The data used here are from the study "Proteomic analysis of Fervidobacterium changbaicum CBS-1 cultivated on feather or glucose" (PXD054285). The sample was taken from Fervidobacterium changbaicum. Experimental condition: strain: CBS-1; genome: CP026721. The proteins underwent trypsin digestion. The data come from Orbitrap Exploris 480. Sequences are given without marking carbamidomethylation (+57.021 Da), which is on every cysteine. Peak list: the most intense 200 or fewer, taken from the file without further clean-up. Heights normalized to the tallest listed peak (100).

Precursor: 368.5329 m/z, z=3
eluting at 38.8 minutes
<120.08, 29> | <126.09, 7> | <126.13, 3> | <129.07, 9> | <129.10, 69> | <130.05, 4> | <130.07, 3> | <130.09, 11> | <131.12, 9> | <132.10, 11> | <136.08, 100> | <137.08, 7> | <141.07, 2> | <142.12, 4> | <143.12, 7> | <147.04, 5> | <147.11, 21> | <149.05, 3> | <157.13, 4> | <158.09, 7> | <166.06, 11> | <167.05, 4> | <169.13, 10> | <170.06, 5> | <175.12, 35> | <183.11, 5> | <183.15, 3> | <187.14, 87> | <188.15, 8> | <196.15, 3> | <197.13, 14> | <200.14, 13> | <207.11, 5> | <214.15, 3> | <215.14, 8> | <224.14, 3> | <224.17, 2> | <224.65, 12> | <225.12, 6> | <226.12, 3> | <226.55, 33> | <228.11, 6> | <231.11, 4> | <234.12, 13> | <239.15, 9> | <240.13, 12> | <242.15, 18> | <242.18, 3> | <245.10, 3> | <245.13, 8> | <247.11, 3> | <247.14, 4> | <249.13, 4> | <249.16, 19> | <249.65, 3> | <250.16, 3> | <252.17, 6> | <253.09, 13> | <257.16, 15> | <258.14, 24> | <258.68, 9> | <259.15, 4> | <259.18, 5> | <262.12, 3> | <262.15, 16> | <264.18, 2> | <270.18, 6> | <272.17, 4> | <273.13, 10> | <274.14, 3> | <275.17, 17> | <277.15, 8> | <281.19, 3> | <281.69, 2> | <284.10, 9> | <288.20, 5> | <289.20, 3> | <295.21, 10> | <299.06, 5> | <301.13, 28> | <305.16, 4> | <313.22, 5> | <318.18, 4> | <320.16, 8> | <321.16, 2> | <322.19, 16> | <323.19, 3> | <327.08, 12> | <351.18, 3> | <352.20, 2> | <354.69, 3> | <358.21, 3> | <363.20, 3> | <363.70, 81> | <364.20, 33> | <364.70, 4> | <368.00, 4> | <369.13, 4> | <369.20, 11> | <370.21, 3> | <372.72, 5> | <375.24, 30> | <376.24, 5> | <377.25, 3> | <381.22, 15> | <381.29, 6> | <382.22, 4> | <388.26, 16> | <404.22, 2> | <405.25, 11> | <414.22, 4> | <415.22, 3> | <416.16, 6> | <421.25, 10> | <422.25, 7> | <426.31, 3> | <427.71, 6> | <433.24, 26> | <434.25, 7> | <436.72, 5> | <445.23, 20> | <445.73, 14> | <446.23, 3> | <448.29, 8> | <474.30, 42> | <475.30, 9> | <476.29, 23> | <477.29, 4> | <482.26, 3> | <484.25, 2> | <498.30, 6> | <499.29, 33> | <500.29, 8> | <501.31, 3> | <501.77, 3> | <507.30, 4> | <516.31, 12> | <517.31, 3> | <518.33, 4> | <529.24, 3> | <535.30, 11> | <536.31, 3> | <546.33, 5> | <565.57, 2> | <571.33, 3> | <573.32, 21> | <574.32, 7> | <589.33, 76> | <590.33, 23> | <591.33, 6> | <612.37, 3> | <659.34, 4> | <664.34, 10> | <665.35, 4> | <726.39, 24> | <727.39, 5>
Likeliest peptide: TLYHDVLSR (confidence 99%)
Formula: C49H78N14O15 | Calculated monoisotopic mass: 1102.5771 Da | Precursor mass error: -0.2 ppm | Intensity explained: 41% | Backbone bonds with an ion: 8 of 8 | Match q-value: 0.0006 | From protein: GGDEF domain-containing protein (CBS1_02110, A0ABX5QQD4) | Position in protein: 91-99 | Species: Fervidobacterium changbaicum | Precursor neutral mass: 1102.577 Da | Residues the ladder does not order: none
Peak identities:
* 175.12 = y1+ +R
* 262.15 = y2+ +S
* 375.24 = y3+ +L
* 474.30 = y4+ +V
* 589.33 = y5+ +D
* 726.39 = y6+ +H
* 363.70 = y6++
* 445.23 = y7++ +Y
* 501.77 = y8++ +L
* 215.14 = b2+ +TL
* 158.09 = y1-NH3+
* 245.13 = y2-NH3+
* 358.21 = y3-NH3+
* 354.69 = y6-H2O++
* 436.72 = y7-NH3++
* 197.13 = b2-H2O+
* 249.13 = b4-H2O++
* 187.14 = a2+
* 414.22 = int LYH
* 415.22 = int DVLS
* 416.16 = int YHD
* 136.08 = imm Y
* 137.08 = imm Y 13C
* 188.15 = a2+ 13C
* 364.20 = y6++ 13C
* 364.70 = y6++ 13C2
* 376.24 = y3+ 13C
* 445.73 = y7++ 13C
* 446.23 = y7++ 13C2
* 475.30 = y4+ 13C
* 590.33 = y5+ 13C
* 591.33 = y5+ 13C2
* 727.39 = y6+ 13C
Probable second peptide in the scan: AKLYIQIQK, charge 3, m/z 368.90; its peaks: y1+ 147.11, b2+ 200.14, y2+ 275.17, b3+ 313.22, y3+ 388.26, b4+ 476.29, y4+ 516.31